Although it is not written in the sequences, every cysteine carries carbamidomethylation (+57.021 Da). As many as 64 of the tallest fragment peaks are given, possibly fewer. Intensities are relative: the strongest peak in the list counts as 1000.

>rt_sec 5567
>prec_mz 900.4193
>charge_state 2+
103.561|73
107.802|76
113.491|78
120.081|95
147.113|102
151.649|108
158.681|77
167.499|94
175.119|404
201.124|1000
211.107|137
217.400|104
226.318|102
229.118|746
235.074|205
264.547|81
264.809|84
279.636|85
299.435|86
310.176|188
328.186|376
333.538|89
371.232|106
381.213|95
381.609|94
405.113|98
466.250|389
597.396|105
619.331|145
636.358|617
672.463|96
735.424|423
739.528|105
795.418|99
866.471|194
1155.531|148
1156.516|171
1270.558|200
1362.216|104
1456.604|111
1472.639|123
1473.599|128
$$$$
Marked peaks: 175.12 is y_1, 466.25 is y_4, 636.36 is y_6, 735.42 is y_7, 866.47 is y_8, 1155.53 is y_10, 1270.56 is y_11, 1472.64 is y_13, 229.12 is b_2, 328.19 is b_3, 619.33 is y_6-NH3, 211.11 is b_2-H2O, 310.18 is b_3-H2O, 381.21 is b_4-H2O, 201.12 is a_2
ID: EVVAMDCEMVGLGPHR
Match confidence: 99%
Elemental formula: C74H122N22O24S3; Error: +4.2 ppm; Share of listed intensity explained: 65%; From protein: Interferon-stimulated gene 20 kDa protein (ISG20, Q96AZ6); Species: Homo sapiens; Neutral mass: 1798.824 Da; Residues whose order the peaks leave open: E1-V2, A4-M5, C7-E8, G11-L12, G13-H15

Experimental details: The biological material was derived from Homo sapiens. Conditions of this sample: strain: HUVEC (primary human umbilical vein endothelial cells); material: endothelial cells; treatment: interleukin 1-beta; extract: cytoplasmic fraction; method: Q Exactive, data-dependent acquisition, label-free. Protease for the digest: trypsin. Which fragmentation method? HCD.